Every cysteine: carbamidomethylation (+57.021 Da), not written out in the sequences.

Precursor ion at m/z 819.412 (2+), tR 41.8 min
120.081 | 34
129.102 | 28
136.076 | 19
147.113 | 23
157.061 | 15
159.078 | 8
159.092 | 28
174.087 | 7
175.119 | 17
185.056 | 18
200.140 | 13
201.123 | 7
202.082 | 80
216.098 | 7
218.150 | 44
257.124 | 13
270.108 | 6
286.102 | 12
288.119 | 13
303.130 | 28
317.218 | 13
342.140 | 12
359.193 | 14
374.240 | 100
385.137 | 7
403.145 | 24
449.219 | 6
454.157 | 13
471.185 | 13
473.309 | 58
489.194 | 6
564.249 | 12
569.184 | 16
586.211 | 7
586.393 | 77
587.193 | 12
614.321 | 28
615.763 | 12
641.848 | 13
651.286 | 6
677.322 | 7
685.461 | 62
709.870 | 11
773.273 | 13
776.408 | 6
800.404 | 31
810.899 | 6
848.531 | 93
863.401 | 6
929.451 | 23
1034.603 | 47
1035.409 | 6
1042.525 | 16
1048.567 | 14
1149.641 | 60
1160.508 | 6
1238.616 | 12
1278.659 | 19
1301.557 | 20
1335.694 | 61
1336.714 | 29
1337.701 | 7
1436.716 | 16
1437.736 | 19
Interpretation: SNTGEDWYVLVGVAK (high)
Modified residues: none
Calculated monoisotopic mass: 1636.8097 Da
Matched intensity: 67%
Protein match: Splicing factor 3B subunit 3 (SF3B3, Q15393)
Residues: 897-911
Precursor neutral mass: 1636.809 Da
Annotated peaks:
y4+: 374.240
y8+: 848.531
b2+: 202.082
y6+: 586.393
y7+: 685.461
y12+: 1335.694
y5+: 473.309
y9+: 1034.603
y2+: 218.150
immonium W: 159.092
y1-H2O+: 129.102
b3+: 303.130
internal-TGED: 403.145
y1+: 147.113
immonium Y: 136.076
b2-NH3+: 185.056
internal-TGE: 288.119
y3+: 317.218
b7-NH3+: 773.273
y2-H2O+: 200.140
b5-H2O+: 471.185
internal-DWYV: 564.249
b6-NH3+: 587.193
b4-H2O+: 342.140
b3-NH3+: 286.102
y13-H2O++: 709.870
internal-TG: 159.078
internal-NT: 216.098
b6-H2O+: 586.211
y2-NH3+: 201.123
a2+: 174.087
internal-TGE-H2O: 270.108
b5+: 489.194
precursor-NH3++: 810.899
b9-NH3+: 1035.409
internal-WYV: 449.219

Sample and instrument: The sample analysed here came from Homo sapiens. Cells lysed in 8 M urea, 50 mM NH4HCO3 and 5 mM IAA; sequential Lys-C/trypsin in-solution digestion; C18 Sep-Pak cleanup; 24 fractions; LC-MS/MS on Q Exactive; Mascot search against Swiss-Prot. The sample: run type: fraction series; strain: Hep3B; material: cells; health: hepatocellular carcinoma; method: Q Exactive, data-dependent LC-MS/MS; fraction: fraction 9. MS/MS fragmentation: HCD.